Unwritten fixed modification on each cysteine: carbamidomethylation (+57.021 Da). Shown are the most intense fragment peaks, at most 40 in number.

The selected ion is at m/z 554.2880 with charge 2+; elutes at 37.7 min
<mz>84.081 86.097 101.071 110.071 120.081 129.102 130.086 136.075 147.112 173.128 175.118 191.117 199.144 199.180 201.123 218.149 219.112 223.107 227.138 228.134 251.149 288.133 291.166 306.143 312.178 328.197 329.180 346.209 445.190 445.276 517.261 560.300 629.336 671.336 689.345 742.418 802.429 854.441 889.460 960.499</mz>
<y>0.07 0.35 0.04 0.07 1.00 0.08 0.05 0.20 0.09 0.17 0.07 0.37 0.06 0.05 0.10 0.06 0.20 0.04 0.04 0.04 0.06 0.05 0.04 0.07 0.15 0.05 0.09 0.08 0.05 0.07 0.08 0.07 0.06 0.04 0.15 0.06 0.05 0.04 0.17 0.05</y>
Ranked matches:
  FASLEDVQAK | very high, 99%
Formula: C49H78N12O17 | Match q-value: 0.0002 | From protein: Serpin B3 (SERPINB3, P29508) | Position in protein: 221-230 | Organism: Homo sapiens | Cleavage: one end was not made by the enzyme
Explained peaks: 84.081 (imm(K-NH3)), 86.097 (imm(L/I)), 101.071 (imm(Q)), 120.081 (imm(F)), 129.102 (y1-H2O), 130.086 (y1-NH3), 147.112 (y1), 191.117 (a2), 201.123 (y2-NH3), 218.149 (y2), 219.112 (b2), 228.134 (internal VQ), 288.133 (b3-H2O), 306.143 (b3), 328.197 (y3-H2O), 329.180 (y3-NH3), 346.209 (y3), 445.190 (internal SLED), 445.276 (y4), 560.300 (y5), 671.336 (y6-H2O), 689.345 (y6), 802.429 (y7), 889.460 (y8), 960.499 (y9)

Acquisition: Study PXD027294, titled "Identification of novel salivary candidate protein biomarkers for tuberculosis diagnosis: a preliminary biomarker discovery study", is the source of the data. The sample originates from Homo sapiens. Sample details: material: saliva. Cleaved with trypsin. Fragmentation was carried out by HCD, with Q Exactive as the instrument.